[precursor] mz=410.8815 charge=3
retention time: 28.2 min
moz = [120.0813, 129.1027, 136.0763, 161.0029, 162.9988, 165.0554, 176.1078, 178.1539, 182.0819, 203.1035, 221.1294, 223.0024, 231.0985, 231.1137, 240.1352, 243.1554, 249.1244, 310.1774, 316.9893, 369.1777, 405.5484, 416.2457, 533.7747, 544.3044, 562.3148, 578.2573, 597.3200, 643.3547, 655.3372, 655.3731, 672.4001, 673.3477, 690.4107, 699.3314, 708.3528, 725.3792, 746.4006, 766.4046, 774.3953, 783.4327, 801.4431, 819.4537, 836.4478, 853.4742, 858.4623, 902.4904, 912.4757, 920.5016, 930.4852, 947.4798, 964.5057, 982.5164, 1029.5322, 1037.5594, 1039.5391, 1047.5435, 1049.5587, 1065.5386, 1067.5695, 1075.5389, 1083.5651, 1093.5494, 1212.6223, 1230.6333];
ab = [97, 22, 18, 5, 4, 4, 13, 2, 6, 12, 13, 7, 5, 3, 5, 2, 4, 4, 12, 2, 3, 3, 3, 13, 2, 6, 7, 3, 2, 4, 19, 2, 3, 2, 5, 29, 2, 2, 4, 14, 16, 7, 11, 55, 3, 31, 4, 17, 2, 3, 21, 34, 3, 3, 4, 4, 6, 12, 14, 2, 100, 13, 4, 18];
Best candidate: FTEKQRMKY (confidence 99%)
Chemical formula: C55H87N15O15S | Monoisotopic mass: 1229.6227 Da | Intensity explained: 62% | From protein: Ankyrin repeat domain-containing protein 18A (ANKRD18A, Q8IVF6) | Protein positions: 927-935 | Organism: Homo sapiens | Measured neutral mass: 1229.623 Da
Peak identities: 120.0813: F immonium, 136.0763: Y immonium, 182.0819: y1, 203.1035: internal TE-CO, 221.1294: a2, 231.0985: internal TE, 231.1137: b2-H2O, 249.1244: b2, 310.1774: y2, 416.2457: internal RMK, 533.7747: y8-NH3(2+), 544.3044: internal KQRM, 597.3200: y4, 708.3528: y5-NH3, 725.3792: y5, 836.4478: y6-NH3, 853.4742: y6, 964.5057: y7-H2O, 982.5164: y7, 1049.5587: b8, 1083.5651: y8, 1230.6333: parent

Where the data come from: The sample was prepared from Homo sapiens. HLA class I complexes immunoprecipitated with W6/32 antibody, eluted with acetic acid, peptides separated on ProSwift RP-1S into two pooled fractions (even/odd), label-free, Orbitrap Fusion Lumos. Sample conditions: strain: HCT116; material: colon cancer cells. The peptides under study were measured in the absence of a protease digestion step. The data come from Orbitrap Fusion Lumos.